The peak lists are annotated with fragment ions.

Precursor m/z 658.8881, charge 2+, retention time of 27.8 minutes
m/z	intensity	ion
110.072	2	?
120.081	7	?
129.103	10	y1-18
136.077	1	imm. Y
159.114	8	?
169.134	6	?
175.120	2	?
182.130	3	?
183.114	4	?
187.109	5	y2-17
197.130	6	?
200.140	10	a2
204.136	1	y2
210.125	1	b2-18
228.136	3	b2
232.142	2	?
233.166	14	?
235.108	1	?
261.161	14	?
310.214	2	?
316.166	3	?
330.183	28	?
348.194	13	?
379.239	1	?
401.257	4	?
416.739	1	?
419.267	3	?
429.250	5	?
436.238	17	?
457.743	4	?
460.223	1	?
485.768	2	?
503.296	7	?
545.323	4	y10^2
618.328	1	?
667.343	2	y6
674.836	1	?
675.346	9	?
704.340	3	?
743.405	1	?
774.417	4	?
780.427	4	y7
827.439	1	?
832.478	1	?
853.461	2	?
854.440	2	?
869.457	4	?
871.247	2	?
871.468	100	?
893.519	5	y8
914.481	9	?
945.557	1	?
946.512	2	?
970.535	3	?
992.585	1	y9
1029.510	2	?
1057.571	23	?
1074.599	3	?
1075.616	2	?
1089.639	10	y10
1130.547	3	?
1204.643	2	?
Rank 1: QVPVLINYSVGK - fairly high
Calculated monoisotopic mass: 1315.7500 Da
Precursor error: +8.8 ppm
Intensity explained: 14%
From protein: DNA methylase (C3Y92_05970, A0A4V0YQM4)
Residues: 338-349
Residues the ladder does not order: Q1-V2, N7-V10, G11-K12
Another precursor seems to contribute: IFSVPVGDAVTGR (2+, m/z 659.37): y1 (175.12) | y2 (232.14) | b2 (261.16) | b3 (348.19) | y5 (503.30) | y6 (618.33) | y7 (675.35) | y8 (774.42) | y9 (871.47) | y10 (970.54) | y11 (1057.57) | y12 (1204.64)

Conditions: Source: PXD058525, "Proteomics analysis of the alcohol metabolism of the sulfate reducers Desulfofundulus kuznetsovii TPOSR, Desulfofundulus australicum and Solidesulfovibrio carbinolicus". Recorded for this sample: material: cells; genotype: wild type; treatment: electron donor: ethanol; dose: 20 mM; medium: sulfate basal medium with cobalt and vitamin B12; time: mid-exponential phase. Proteins were subjected to digestion with trypsin. Instrument and fragmentation method: Orbitrap Exploris 480, HCD.